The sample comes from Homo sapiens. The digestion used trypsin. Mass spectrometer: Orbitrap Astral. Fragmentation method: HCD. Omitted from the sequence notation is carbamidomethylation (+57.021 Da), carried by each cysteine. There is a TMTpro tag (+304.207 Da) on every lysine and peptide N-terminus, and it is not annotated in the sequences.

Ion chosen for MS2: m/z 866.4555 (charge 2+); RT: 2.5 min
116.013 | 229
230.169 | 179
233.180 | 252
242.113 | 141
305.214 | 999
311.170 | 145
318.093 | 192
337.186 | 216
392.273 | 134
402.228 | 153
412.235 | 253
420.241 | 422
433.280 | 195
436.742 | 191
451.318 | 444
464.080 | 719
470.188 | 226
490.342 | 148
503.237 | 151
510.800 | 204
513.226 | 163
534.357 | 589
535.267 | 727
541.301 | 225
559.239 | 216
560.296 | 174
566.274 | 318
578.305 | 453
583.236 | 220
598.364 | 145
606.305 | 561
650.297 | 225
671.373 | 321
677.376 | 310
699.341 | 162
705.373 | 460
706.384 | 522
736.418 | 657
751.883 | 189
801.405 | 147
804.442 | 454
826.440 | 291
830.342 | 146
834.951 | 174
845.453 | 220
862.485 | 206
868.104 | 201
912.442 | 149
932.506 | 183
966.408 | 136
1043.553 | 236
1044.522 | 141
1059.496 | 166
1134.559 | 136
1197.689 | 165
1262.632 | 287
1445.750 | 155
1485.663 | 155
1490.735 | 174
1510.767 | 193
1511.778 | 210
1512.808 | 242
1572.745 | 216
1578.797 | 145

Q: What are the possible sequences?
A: DDAVVQSDM[+15.9949]K, 0.99

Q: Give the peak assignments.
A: whole tag at 305.214, b1 at 420.241, y1 at 451.318, y2-64 at 534.357, b2 at 535.267, a3 at 578.305, b3 at 606.305, a4 at 677.376, b4 at 705.373, y4-64 at 736.418, b5 at 804.442, b6 at 932.506, b8 at 1134.559

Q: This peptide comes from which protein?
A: Heat shock cognate 71 kDa protein (HSPA8, P11142), residues 79 to 88.